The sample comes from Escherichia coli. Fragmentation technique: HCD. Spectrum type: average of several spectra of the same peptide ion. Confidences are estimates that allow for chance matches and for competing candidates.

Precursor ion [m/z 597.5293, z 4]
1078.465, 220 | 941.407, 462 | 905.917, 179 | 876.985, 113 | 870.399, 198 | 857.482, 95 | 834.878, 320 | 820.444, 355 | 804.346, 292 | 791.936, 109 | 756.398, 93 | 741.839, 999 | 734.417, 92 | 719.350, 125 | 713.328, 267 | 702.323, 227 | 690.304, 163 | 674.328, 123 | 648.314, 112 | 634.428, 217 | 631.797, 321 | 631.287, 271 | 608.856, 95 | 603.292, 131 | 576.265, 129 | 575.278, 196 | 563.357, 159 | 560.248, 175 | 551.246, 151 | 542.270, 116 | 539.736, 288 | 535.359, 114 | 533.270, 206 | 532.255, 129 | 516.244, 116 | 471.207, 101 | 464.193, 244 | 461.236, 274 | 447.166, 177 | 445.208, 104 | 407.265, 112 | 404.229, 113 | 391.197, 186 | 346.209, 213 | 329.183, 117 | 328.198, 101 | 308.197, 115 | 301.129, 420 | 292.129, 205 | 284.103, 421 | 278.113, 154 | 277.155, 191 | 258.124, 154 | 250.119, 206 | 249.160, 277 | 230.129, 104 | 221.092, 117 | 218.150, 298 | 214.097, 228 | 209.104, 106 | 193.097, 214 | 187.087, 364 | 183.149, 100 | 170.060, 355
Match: WNYLAAWGYALHHNNN[Deamidated]DQAK
Chance of being right: 50%
Other candidates: WNYLAAWGYALHHNN[Deamidated]NDQAK 45%
Too few site-determining ions to place the modification firmly.
Protein's organism: Escherichia coli
Matched peaks (top candidate): 193.10 is int. GY-CO, 218.15 is y2, 221.09 is int. GY, 230.13 is int. AW-CO, 249.16 is int. YL-CO, 250.12 is int. NY-CO, 258.12 is int. AW, 277.16 is int. YL, 278.11 is int. NY, 284.10 is b2-NH3, 292.13 is int. GYA, 301.13 is b2, 328.20 is y3-H2O, 329.18 is y3-NH3, 346.21 is y3, 391.20 is int. NYL, 447.17 is b3-NH3, 461.24 is y4, 464.19 is b3, 471.21 is y8 2+, 539.74 is y9 2+, 560.25 is b4-NH3, 576.27 is y5, 631.29 is b5-NH3, 631.80 is y11 2+, 648.31 is b5, 690.30 is y6, 702.32 is b6-NH3, 713.33 is y12 2+, 719.35 is b6, 741.84 is y13 2+, 804.35 is y7, 834.88 is y14 2+, 870.40 is y15 2+, 905.92 is y16 2+, 941.41 is y8, 1078.47 is y9